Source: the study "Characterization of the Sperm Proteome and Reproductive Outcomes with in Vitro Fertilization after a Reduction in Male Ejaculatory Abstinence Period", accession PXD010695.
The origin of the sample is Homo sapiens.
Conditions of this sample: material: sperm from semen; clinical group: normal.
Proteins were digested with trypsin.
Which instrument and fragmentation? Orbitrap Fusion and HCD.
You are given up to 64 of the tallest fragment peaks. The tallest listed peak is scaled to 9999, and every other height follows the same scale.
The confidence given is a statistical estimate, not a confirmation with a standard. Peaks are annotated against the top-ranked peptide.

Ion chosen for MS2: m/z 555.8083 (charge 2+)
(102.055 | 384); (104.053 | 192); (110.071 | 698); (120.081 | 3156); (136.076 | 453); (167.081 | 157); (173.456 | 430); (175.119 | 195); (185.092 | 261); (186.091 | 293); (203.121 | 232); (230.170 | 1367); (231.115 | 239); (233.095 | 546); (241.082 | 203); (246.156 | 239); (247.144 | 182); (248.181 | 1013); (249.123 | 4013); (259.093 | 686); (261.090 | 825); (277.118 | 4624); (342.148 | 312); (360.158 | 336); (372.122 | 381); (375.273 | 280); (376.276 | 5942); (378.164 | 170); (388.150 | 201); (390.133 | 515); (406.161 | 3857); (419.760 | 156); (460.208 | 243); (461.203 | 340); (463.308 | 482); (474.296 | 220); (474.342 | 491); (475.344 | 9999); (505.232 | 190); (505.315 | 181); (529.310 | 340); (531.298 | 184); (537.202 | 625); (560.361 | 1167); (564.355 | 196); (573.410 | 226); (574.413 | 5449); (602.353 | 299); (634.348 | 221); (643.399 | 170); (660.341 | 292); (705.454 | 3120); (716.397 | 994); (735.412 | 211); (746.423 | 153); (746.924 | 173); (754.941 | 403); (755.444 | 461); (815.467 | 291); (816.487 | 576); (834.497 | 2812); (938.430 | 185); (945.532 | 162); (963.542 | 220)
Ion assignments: 376.276 is y1 +K[TMT6plex], 475.344 is y2 +V, 574.413 is y3 +V, 705.454 is y4 +M, 834.497 is y5 +E, 963.542 is y6 +E, 277.118 is b2 +FE, 406.161 is b3 +E, 537.202 is b4 +M, 816.487 is y5-H2O, 945.532 is y6-H2O, 388.150 is b3-H2O, 249.123 is a2, 378.164 is a3, 203.121 is int(MV-CO), 231.115 is int(MV), 233.095 is int(EM-CO), 241.082 is int(EE-H2O), 259.093 is int(EE), 261.090 is int(EM), 342.148 is int(EMV-H2O), 360.158 is int(EMV), 372.122 is int(EEM-H2O), 390.133 is int(EEM), 102.055 is imm(E), 104.053 is imm(M), 120.081 is imm(F), 230.170 is whole tag
Leading candidate: FEEMVVK[TMT6plex] (99%)
PTMs: a TMT 6/10/11-plex tag on K7
Formula: C48[13C]4H84N9[15N]O14S
From protein: Coiled-coil domain-containing protein 136 (CCDC136, Q96JN2)
Protein's organism: Homo sapiens
Observed mass: 1109.602 Da